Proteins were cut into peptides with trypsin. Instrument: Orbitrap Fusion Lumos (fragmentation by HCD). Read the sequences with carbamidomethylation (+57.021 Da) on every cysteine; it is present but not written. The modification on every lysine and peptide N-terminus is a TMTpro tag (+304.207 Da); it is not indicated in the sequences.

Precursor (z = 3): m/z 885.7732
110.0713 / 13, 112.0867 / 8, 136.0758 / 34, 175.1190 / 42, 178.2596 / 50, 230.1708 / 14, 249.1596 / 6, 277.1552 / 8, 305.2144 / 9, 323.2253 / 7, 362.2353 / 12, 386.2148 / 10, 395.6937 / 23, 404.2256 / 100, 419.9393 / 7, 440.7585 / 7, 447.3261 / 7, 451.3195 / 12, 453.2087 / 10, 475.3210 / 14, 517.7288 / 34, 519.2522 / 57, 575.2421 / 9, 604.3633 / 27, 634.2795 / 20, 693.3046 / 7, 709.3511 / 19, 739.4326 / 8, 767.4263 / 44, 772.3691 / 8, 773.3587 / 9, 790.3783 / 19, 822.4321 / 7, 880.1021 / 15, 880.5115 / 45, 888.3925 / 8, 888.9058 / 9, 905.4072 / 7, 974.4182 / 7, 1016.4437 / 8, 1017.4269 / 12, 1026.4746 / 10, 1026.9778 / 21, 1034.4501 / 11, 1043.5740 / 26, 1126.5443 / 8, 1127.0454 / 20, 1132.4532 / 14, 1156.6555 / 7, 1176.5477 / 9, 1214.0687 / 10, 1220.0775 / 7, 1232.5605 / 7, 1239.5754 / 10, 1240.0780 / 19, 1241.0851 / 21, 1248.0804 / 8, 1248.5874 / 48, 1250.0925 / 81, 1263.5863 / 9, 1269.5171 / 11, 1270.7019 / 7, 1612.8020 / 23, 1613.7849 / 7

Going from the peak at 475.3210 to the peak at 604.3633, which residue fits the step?
The residue mass of glutamate (E) is 129.0426, which matches the gap of 129.0423.

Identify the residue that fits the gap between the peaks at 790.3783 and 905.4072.
The two peaks differ by 115.0289; this matches aspartate (D), residue mass 115.0269.

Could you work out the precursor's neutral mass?
It is 2654.298 Da, since (m/z − 1.00728) × 3 gives that value.

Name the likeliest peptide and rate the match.
GLEYLYLNVHDEDRDDQTR
Estimated probability: 99%

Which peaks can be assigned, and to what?
110.07 (immonium H), 112.09 (immonium R-NH3), 136.08 (immonium Y), 175.12 (y1), 249.16 (internal YL-CO), 277.16 (internal YL), 305.21 (tag ion), 362.24 (b1), 386.21 (y3-H2O), 395.69 (y6 2+), 404.23 (y3), 447.33 (a2), 453.21 (y7 2+), 475.32 (b2), 517.73 (y8 2+), 519.25 (y4), 575.24 (y9 2+), 604.36 (b3), 634.28 (y5), 693.30 (y11 2+), 739.43 (a4), 767.43 (b4), 772.37 (y6-H2O), 773.36 (y6-NH3), 790.38 (y6), 880.10 (precursor-NH3 3+), 880.51 (b5), 888.39 (y14 2+), 905.41 (y7), 1016.44 (y8-H2O), 1017.43 (y8-NH3), 1026.47 (y16 2+), 1026.98 (y16 2+ isotope), 1034.45 (y8), 1043.57 (b6), 1126.54 (b16 2+), 1127.05 (b16 2+ isotope), 1132.45 (y9-NH3), 1156.66 (b7), 1269.52 (y10-NH3), 1270.70 (b8)

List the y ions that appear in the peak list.
y1, y3, y4, y5, y6, y7, y8, y9, y11, y14 and y16.